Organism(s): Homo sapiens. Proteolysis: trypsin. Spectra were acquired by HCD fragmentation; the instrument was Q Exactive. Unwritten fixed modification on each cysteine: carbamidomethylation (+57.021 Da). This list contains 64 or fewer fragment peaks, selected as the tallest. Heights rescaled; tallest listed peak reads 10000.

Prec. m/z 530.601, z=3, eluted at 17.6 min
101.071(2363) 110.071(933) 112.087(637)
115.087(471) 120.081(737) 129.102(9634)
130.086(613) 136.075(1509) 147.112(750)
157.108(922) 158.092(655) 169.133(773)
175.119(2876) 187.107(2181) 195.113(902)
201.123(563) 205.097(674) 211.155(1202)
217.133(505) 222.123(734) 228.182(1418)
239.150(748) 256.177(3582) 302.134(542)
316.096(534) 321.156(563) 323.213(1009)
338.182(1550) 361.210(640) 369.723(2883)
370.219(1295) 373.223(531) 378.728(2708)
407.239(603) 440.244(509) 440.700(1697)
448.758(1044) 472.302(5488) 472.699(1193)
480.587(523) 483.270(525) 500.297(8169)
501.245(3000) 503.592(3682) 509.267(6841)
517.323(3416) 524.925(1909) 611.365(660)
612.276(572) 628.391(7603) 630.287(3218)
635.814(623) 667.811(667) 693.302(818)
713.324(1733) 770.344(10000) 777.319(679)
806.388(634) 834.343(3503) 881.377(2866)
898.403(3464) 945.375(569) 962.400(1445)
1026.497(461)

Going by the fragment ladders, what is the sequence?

In neutral form, the 3+ precursor at m/z 530.601 has a mass of 1588.781 Da.

y series, read from the C-terminus, beginning at water plus a proton (19.018):
y1 175.119: +156.101 = R
y2 338.182: +163.063 = Y
y3 501.245: +163.063 = Y
y4 630.287: +129.042 = E
y5 777.319: +147.032 = M(+15.99)
y6 834.343: +57.024 = G
y7 962.400: +128.057 = Q
Spacing between the final y ion and MH+: 627.39 = a gap of unknown composition

Reading from the N-terminal end, the b series starts at a proton (1.007):
b2 256.177: +255.170 = a gap that fits R + V (order open)
b4 500.297: +244.120 = a gap that fits F + P, or L/I + M (order open)
b5 628.391: +128.094 = K

Partial sequence: {255.170}{244.120}KQGM[Oxidation]EYYR.

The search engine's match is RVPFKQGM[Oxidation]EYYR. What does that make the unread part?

255.170: RV, 255.170 by calculation
244.120: PF, 244.121 by calculation
Whole peptide: calculated 1588.782 Da, measured 1588.781.

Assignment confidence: 99%
Ions assigned:
y6-CH4SO: 770.34
b4: 500.30
b5: 628.39
precursor-CH4SO 3+: 509.27
a4: 472.30
b2: 256.18
y6: 834.34
y7-CH4SO: 898.40
y4: 630.29
y3: 501.25
b6-H2O 2+: 369.72
y1: 175.12
b6 2+: 378.73
imm. Q: 101.07
precursor-NH3 3+: 524.93
y5-CH4SO: 713.32
y2: 338.18
imm. Y: 136.08
y7: 962.40
a2: 228.18
b6-NH3 2+: 370.22
y7-H2O 2+: 472.70
y1-H2O: 157.11
b2-NH3: 239.15
b2-NH3 2+: 120.08
y5: 777.32
y10 2+: 667.81
b5-NH3: 611.37
y1-NH3: 158.09
imm. R-NH3: 112.09
y10-CH4SO 2+: 635.81
b7 2+: 407.24
y4-H2O: 612.28
y7-NH3: 945.38
y2-NH3: 321.16
int. PFK: 373.22
b4-NH3: 483.27
y8-CH4SO: 1026.50